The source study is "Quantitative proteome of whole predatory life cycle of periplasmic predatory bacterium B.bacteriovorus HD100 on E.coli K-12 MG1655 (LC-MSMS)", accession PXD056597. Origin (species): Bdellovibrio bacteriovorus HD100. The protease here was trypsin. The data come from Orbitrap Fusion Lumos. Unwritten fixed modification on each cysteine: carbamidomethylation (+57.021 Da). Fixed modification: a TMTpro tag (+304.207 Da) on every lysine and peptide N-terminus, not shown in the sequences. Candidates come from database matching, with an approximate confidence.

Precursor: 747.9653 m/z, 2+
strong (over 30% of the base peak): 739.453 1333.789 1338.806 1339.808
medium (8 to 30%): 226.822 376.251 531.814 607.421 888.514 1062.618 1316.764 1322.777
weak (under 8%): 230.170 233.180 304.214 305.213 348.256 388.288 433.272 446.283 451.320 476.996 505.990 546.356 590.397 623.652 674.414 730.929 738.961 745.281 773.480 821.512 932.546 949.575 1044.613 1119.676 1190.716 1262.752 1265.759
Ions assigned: 451.320 y1 +K, 607.421 y2 +R, 821.512 y4 +VD, 949.575 y5 +Q, 1119.676 y7 +GI, 376.251 b1 +A, 433.272 b2 +G, 546.356 b3 +I, 674.414 b4 +Q, 773.480 b5 +V, 888.514 b6 +D, 1044.613 b7 +R, 590.397 y2-NH3, 932.546 y5-NH3, 348.256 a1, 738.961 precursor-H2O++, 739.453 precursor-NH3++, 305.213 whole tag
Putative peptide: AGIQVDRK
How sure: 99%
Calculated monoisotopic mass: 1493.9175 Da; Intensity explained: 33%; Backbone bonds with an ion: 7 of 7; Source protein: Large ribosomal subunit protein bL20 (rplT, Q6MMK3); Species: Bdellovibrio bacteriovorus; Precursor neutral mass: 1493.916 Da; Residues the ladder does not order: none